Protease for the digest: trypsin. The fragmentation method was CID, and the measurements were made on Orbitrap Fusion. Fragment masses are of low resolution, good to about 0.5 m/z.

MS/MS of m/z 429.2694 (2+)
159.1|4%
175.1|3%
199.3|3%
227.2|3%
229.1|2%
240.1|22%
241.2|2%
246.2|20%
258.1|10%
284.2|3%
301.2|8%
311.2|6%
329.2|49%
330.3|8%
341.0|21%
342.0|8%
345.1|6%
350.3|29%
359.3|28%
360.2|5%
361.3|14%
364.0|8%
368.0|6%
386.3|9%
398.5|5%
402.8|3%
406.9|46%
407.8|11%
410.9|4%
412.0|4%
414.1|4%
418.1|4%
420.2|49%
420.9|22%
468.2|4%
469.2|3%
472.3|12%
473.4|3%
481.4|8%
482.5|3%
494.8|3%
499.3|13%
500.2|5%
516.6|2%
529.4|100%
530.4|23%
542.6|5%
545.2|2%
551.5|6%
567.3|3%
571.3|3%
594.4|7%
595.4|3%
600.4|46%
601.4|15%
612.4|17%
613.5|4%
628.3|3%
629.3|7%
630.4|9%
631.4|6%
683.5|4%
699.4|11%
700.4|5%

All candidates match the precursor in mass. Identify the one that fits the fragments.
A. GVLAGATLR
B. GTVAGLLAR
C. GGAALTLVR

Option: B; peptide: GTVAGLLAR.

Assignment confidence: confident, 99%
Peak assignments: b(2) (159.1), y(1) (175.1), b(3)-H2O (240.1), y(2) (246.2), b(3) (258.1), b(4)-H2O (311.2), b(4) (329.2), y(7)++ (350.3), y(3) (359.3), y(3) 13C (360.2), b(5) (386.3), p-H2O++ (420.2), y(4) (472.3), y(4) 13C (473.4), b(6)-H2O (481.4), b(6)-H2O 13C (482.5), b(6) (499.3), b(6) 13C (500.2), y(5) (529.4), y(5) 13C (530.4), b(7)-H2O (594.4), b(7)-H2O 13C (595.4), y(6) (600.4), y(6) 13C (601.4), b(7) (612.4), b(7) 13C (613.5), b(8) (683.5), y(7) (699.4), y(7) 13C (700.4)